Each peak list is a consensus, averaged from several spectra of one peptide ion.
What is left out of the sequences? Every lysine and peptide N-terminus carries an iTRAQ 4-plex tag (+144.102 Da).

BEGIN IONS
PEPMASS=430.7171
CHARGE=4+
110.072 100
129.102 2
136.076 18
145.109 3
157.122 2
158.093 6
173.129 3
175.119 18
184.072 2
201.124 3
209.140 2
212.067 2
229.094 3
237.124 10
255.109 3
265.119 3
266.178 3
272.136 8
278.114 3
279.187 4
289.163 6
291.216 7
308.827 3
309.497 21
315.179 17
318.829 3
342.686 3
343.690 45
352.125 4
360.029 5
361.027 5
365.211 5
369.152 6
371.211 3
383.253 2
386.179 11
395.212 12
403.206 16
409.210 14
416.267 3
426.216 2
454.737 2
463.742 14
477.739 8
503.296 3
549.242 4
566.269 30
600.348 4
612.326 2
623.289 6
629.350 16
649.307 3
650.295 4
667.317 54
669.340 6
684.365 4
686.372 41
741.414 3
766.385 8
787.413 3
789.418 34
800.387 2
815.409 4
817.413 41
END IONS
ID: RVNDGMHVTYNNR
Reliability: near certain, 99%
Mods: only the fixed ones
Share of listed intensity explained: 80%
Backbone bonds with an ion: 9 of 12
Residues whose order the peaks leave open: R1-D4
Matched peaks: immonium H (110.072), immonium Y (136.076), tag ion (145.109), y1-NH3 (158.093), internal VT-CO (173.129), y1 (175.119), internal VT (201.124), internal NN (229.094), internal TY-CO (237.124), internal TY (265.119), y2-NH3 (272.136), internal YN (278.114), y2 (289.163), b4^2+ (315.179), b7^3+ (318.829), b5^2+ (343.690), b2-NH3 (383.253), y3-NH3 (386.179), y3 (403.206), b6^2+ (409.210), prec-H2O^4+ (426.216), b7^2+ (477.739), y4-NH3 (549.242), y4 (566.269), b4-NH3 (612.326), b4 (629.350), y5-H2O (649.307), y5-NH3 (650.295), y5 (667.317), b5-NH3 (669.340), b5 (686.372), y6 (766.385), a6 (789.418), b6-NH3 (800.387), b6 (817.413)

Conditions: The biological source of the sample is Plasmodium falciparum. MS/MS fragmentation: HCD.